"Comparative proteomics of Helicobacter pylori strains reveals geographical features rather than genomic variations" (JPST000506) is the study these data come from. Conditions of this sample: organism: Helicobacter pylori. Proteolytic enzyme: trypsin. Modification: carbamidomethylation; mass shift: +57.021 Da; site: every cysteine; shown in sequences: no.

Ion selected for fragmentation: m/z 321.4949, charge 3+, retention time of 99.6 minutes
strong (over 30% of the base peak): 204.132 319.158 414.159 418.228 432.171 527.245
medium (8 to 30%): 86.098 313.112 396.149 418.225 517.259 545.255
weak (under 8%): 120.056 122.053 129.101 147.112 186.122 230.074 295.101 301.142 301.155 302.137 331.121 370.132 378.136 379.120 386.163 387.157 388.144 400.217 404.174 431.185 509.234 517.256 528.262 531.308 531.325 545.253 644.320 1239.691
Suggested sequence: DNTTIVDGK [99%]
PTMs: none
Monoisotopic mass: 961.4716 Da
Error: -9.1 ppm
Matched intensity: 80%
Backbone bonds with an ion: 7 of 8
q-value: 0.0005
Source protein: Chaperonin GroEL (groEL, P42383)
Protein positions: 327-335
Neutral mass: 961.463 Da
Ions assigned: {"y1": 147.112, "y2": 204.132, "y3": 319.158, "y4": 418.228, "y5": 531.308, "b2": 230.074, "b3": 331.121, "b4": 432.171, "b5": 545.255, "b6": 644.320, "y1-H2O": 129.101, "y2-H2O": 186.122, "y3-H2O": 301.155, "y3-NH3": 302.137, "y4-H2O": 400.217, "b3-H2O": 313.112, "b4-H2O": 414.159, "b5-H2O": 527.245, "a4": 404.174, "a5": 517.256, "immonium L/I": 86.098}